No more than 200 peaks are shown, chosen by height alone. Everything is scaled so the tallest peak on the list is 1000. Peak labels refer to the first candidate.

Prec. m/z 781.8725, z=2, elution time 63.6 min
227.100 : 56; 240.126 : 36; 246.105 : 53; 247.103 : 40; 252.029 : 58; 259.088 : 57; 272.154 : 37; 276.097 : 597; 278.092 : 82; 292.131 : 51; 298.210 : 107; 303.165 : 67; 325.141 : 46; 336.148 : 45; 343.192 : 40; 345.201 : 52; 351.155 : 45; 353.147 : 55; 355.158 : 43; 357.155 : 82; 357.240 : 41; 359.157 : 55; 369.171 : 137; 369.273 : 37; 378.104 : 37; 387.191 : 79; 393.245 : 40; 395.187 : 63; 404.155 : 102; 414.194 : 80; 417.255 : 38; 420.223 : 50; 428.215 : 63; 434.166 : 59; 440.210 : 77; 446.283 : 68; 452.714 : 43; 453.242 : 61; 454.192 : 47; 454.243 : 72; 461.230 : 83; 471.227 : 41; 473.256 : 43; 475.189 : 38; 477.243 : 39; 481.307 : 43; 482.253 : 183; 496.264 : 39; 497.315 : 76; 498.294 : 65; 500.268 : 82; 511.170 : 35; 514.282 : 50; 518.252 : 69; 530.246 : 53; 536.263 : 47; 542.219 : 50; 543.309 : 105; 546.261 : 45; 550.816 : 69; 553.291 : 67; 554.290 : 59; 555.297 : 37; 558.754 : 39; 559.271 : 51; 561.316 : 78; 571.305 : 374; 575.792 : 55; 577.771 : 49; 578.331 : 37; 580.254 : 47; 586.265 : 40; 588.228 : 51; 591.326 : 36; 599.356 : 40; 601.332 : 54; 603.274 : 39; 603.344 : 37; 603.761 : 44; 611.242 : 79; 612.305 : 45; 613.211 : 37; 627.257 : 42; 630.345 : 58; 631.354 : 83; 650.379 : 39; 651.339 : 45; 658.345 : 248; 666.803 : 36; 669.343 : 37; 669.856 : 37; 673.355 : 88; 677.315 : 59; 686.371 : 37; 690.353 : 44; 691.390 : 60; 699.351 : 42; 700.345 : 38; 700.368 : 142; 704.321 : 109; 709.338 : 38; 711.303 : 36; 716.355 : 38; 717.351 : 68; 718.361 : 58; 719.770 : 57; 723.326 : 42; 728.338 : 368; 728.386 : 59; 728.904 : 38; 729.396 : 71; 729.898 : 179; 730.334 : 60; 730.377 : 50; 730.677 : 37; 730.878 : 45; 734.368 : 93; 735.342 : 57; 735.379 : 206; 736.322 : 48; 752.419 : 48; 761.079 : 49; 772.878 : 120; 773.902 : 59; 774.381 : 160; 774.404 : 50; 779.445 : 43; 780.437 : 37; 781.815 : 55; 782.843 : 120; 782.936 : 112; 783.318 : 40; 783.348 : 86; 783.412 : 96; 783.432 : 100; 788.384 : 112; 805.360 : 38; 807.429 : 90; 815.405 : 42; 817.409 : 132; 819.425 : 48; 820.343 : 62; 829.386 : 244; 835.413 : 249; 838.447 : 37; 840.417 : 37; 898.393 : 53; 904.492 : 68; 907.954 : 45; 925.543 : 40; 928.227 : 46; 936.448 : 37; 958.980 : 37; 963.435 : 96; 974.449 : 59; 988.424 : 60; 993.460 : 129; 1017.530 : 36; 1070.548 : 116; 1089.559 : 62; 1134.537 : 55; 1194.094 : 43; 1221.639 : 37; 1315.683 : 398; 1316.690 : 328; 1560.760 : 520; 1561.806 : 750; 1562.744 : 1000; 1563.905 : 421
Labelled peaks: 1562.744 -> parent, 276.097 -> y2, 571.305 -> b6, 728.338 -> y7, 835.413 -> b8, 829.386 -> y8, 482.253 -> b5-H2O, 369.171 -> b4-H2O, 817.409 -> b8-H2O, 772.878 -> parent-H2O++, 1070.548 -> b11-H2O, 543.309 -> a6, 404.155 -> y3, 734.368 -> b7, 500.268 -> b5, 387.191 -> b4, 553.291 -> b6-H2O, 453.242 -> internal PGVAQ, 974.449 -> y9-H2O, 475.189 -> y4, 716.355 -> b7-H2O, 272.154 -> a3, 711.303 -> y7-NH3
Top hit: DALSLAYTPGVAQPC[Carbamidomethyl]
Certainty: 0.99
Modifications: carbamidomethylation on C15; Chemical formula: C68H107N17O23S; Theoretical neutral mass: 1561.7446 Da; Precursor mass error: -9.1 ppm; Matched intensity: 28%; Cleavages seen: 8 of 14; Order not shown by the fragments: D1-S4, P9-V11, P14-C15

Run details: For digestion, trypsin was used.